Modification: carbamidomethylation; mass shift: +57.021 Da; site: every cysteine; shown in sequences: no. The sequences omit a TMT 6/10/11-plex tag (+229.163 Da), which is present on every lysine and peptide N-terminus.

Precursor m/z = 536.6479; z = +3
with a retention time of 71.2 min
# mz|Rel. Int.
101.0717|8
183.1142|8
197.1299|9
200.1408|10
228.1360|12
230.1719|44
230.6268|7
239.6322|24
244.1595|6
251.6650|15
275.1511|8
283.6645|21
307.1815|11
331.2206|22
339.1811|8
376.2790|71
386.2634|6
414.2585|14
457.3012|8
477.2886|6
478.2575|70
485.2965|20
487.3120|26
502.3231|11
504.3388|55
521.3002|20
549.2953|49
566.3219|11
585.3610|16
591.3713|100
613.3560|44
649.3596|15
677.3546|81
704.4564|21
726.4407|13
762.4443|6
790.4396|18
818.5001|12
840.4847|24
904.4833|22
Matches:
1) TM[Oxidation]AQLNLSQK 0.99
Modifications: oxidation on M2
Mass error: +6.2 ppm
Explained intensity: 82%
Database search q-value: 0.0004
Source protein: dITP/XTP pyrophosphatase (Dhaf_4388, B8FVJ1)
Location: 172-181
Protein's organism: Desulfitobacterium hafniense
Observed mass: 1606.922 Da
Fragment assignments:
m/z 101.0717: Imm-Q
m/z 200.1408: int(LN-CO)
m/z 228.1360: int(LN)
m/z 230.1719: whole tag
m/z 244.1595: y2-NH3^2
m/z 331.2206: b1
m/z 376.2790: y1
m/z 414.2585: b2-CH4SO
m/z 478.2575: b2
m/z 485.2965: b3-CH4SO
m/z 487.3120: y2-NH3
m/z 504.3388: y2
m/z 521.3002: a3
m/z 549.2953: b3
m/z 591.3713: y3
m/z 613.3560: b4-CH4SO
m/z 649.3596: a4
m/z 677.3546: b4
m/z 704.4564: y4
m/z 726.4407: b5-CH4SO
m/z 762.4443: a5
m/z 790.4396: b5
m/z 818.5001: y5
m/z 840.4847: b6-CH4SO
m/z 904.4833: b6

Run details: The sample was obtained from Desulfitobacterium hafniense DCB-2. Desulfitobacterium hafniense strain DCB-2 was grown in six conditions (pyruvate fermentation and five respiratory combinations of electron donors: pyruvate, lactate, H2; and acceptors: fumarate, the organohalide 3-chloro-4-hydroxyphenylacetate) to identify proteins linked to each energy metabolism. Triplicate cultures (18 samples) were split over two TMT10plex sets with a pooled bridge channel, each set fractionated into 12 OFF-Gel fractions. The sample: strain: DCB-2; material: cells; extract: OFF-Gel peptide fraction; fraction: 12. The digesting enzyme was trypsin. The spectra come from Orbitrap Fusion Lumos, and fragmentation was by HCD.